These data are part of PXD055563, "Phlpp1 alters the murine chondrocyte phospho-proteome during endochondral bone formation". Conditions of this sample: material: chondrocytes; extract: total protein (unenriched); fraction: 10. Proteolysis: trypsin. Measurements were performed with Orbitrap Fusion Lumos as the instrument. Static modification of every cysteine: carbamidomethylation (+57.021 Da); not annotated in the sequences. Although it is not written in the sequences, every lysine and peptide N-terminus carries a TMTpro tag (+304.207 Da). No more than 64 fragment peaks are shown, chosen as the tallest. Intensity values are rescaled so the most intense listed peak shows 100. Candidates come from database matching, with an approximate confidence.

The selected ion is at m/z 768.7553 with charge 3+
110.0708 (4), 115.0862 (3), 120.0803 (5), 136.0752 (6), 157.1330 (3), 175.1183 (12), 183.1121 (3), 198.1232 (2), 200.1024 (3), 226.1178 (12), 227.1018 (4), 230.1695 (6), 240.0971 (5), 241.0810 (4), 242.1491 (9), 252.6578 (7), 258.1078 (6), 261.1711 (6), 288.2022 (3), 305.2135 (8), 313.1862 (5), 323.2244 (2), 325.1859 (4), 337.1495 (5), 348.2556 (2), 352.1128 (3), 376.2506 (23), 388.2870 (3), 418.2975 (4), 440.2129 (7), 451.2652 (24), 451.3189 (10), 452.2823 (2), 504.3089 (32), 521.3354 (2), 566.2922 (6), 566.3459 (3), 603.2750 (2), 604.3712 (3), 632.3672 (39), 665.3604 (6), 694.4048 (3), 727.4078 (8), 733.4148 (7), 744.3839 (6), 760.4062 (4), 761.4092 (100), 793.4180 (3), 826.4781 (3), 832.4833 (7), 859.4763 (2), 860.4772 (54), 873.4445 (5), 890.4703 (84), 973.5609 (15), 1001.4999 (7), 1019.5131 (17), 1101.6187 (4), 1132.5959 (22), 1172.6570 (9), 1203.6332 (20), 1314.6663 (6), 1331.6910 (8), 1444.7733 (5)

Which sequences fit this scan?
AQQEVLQALEPQVDYLR
P(correct): 0.99

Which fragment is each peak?
175.1183 [y1], 288.2022 [y2], 451.2652 [y3], 566.2922 [y4], 665.3604 [y5], 793.4180 [y6], 890.4703 [y7], 1019.5131 [y8], 1132.5959 [y9], 1203.6332 [y10], 1331.6910 [y11], 1444.7733 [y12], 376.2506 [b1], 504.3089 [b2], 632.3672 [b3], 761.4092 [b4], 860.4772 [b5], 973.5609 [b6], 1101.6187 [b7], 1172.6570 [b8], 873.4445 [y7-NH3], 1001.4999 [y8-H2O], 1314.6663 [y11-NH3], 744.3839 [b4-NH3], 348.2556 [a1], 604.3712 [a3], 733.4148 [a4], 832.4833 [a5], 198.1232 [PQ-CO internal], 200.1024 [QA internal], 226.1178 [PQ internal], 227.1018 [EP internal], 240.0971 [QE-H2O internal], 242.1491 [LQ internal], 258.1078 [QE internal], 313.1862 [LQA internal], 325.1859 [PQV internal], 440.2129 [PQVD internal], 603.2750 [PQVDY internal], 136.0752 [immonium Y], 305.2135 [tag ion]